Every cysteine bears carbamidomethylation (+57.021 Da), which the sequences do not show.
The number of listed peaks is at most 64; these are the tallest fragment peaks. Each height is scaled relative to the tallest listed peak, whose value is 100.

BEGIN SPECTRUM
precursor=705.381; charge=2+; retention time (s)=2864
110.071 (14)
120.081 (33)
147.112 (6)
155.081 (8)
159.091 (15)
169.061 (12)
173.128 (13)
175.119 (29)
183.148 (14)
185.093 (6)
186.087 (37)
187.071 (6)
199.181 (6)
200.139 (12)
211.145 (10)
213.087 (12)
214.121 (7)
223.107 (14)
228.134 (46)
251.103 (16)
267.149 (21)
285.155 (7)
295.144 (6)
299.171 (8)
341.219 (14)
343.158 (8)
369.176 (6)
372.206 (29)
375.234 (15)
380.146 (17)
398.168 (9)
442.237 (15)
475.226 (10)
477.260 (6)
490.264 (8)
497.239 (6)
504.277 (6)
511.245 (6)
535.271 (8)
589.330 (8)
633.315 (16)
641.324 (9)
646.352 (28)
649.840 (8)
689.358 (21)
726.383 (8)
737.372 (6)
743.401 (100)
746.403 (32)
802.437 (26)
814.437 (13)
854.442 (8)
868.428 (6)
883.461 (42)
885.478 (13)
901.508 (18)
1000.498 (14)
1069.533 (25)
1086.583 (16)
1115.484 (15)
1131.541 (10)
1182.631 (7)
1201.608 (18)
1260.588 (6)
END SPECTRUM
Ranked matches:
1) INLWHLEITDR: high, 99%
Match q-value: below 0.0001 | Source protein: Serine/threonine-protein phosphatase 2A 55 kDa regulatory subunit B (PPP2R2A, F1MG56) | Location: 237-247 | Precursor neutral mass: 1408.747 Da | Order taken from the database: I1-N2, I8-D10
Labelled peaks: 110.071 = H immonium, 159.091 = W immonium, 175.119 = y1, 200.139 = a2, 228.134 = b2, 341.219 = b3, 442.237 = y7 2+, 504.277 = y4, 535.271 = y8 2+, 633.315 = y5, 646.352 = b5-H2O, 746.403 = y6, 883.461 = y7, 1069.533 = y8, 1182.631 = y9

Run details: The sample material stems from Bos taurus. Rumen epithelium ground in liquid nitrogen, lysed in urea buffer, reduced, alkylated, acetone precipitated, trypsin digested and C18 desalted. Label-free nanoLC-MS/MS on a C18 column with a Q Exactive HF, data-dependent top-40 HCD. The sample was digested using trypsin. The peptide ions were fragmented by HCD; the mass spectrometer was Q Exactive HF.